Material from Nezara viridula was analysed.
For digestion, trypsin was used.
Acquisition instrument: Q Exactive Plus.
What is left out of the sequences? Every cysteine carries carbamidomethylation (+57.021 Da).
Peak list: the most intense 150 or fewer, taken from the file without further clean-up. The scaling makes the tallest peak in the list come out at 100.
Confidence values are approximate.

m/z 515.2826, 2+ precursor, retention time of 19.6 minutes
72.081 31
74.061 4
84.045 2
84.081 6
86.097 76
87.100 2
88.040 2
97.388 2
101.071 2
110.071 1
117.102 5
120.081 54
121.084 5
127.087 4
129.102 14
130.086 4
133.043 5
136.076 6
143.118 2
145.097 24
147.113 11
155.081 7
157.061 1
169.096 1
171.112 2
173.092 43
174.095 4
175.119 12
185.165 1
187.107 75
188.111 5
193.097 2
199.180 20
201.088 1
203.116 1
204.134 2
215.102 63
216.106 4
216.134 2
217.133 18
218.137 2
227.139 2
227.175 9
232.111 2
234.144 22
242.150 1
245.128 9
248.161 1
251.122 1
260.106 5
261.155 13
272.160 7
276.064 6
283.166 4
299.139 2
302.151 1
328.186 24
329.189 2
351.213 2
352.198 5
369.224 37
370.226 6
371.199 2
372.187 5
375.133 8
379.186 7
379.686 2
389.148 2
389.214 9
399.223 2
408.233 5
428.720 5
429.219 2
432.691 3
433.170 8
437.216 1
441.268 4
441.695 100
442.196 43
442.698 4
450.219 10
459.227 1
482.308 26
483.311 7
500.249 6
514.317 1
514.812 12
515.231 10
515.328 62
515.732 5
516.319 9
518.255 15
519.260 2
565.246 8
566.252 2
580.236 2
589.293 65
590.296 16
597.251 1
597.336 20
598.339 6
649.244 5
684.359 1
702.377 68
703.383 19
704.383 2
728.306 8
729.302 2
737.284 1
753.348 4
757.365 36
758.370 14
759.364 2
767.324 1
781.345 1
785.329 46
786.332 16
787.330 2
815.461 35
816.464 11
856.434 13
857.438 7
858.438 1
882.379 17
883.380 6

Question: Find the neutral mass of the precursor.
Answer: 1028.551 Da, the result of (m/z minus 1.00728) times 2.

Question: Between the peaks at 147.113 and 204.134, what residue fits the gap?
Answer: The observed gap, 57.021, agrees with the residue mass of glycine (G), 57.021.

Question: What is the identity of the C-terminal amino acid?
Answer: Lysine, K.

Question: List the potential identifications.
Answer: DVILAEQGGK
Estimated confidence: confident, 99%
Competing matches: none close

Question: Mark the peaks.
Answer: y1 = 147.11, y2 = 204.13, y3 = 261.16, y4 = 389.21, y5 = 518.26, y6 = 589.29, y7 = 702.38, y8 = 815.46, y8^2 = 408.23, b2 = 215.10, b3 = 328.19, b4 = 441.27, y1-H2O = 129.10, y1-NH3 = 130.09, y4-NH3 = 372.19, y5-H2O = 500.25, y5-NH3^2 = 251.12, a1 = 88.04, a2 = 187.11, internal-AE-CO = 173.09, internal-IL-CO = 199.18, internal-AE = 201.09, internal-IL = 227.18, immonium V = 72.08, immonium E-H2O = 84.05, immonium K-NH3 = 84.08, immonium L/I = 86.10, immonium Q = 101.07, immonium L/I+i = 87.10, internal-AE-CO+i = 174.10, a2+i = 188.11, b2+i = 216.11, b3+i = 329.19, y5+i = 519.26, y6+i = 590.30, y7+i = 703.38, y7+2i = 704.38, y8+i = 816.46
Probably co-isolated: FPGYDSESK/2 at m/z 515.23, with y2 = 234.14, b2 = 245.13, b3 = 302.15, y4 = 450.22, y5 = 565.25, b5 = 580.24, y6 = 728.31, y7 = 785.33, y8 = 882.38